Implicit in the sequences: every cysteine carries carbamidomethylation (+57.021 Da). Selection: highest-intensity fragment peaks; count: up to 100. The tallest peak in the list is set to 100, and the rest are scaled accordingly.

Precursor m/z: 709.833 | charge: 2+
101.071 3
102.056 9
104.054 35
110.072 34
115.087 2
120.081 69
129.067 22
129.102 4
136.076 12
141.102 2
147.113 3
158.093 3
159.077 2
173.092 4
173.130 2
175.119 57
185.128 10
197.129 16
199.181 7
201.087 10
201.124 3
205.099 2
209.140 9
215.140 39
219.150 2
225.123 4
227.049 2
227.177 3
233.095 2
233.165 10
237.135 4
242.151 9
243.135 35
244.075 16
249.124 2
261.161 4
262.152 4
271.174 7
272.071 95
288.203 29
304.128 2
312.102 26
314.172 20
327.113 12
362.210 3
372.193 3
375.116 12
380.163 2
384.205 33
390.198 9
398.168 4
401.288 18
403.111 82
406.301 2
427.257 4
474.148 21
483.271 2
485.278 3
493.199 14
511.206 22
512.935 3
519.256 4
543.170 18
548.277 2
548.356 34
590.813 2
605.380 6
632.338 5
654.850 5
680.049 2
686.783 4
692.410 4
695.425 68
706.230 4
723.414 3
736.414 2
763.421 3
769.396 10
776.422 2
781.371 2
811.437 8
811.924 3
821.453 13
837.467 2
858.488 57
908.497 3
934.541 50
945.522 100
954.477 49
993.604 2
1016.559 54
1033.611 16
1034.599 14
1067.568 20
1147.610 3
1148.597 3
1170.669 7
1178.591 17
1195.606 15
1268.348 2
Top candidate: [-17.0265]-QCMASYFFILR
ID confidence: almost certain
Elemental formula: C66H95N15O16S2 | Calculated mass: 1417.6523 Da | Share of listed intensity explained: 55% | Bonds covered: 9 of 10 | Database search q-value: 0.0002 | Protein match: Intraflagellar transport protein 56 homolog (PIFTC3, Q57ZL2) | Protein positions: 365-375 | Neutral mass: 1417.651 Da | Order not fixed by the main ion series: Q1-C2
Ions assigned:
101.071: immonium Q
104.054: immonium M
120.081: immonium F
136.076: immonium Y
158.093: y1-NH3
159.077: int(AS)
175.119: y1
199.181: int(IL-CO)
227.177: int(IL)
233.165: int(FI-CO)
244.075: a2
261.161: int(FI)
271.174: y2-NH3
272.071: b2
288.203: y2
375.116: a3
401.288: y3
403.111: b3
474.148: b4
543.170: b5-H2O
548.356: y4
695.425: y5
706.230: b6-H2O
858.488: y6
945.522: y7
1016.559: y8
1147.610: y9

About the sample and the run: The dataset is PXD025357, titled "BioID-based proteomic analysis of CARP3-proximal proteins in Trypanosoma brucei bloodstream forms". The sample is from Trypanosoma brucei. Conditions of this sample: material: cells; time: bloodstream form. The protease here was trypsin. Mass spectrometer used: Q Exactive. Note that fragments of known charge are reported as if singly charged.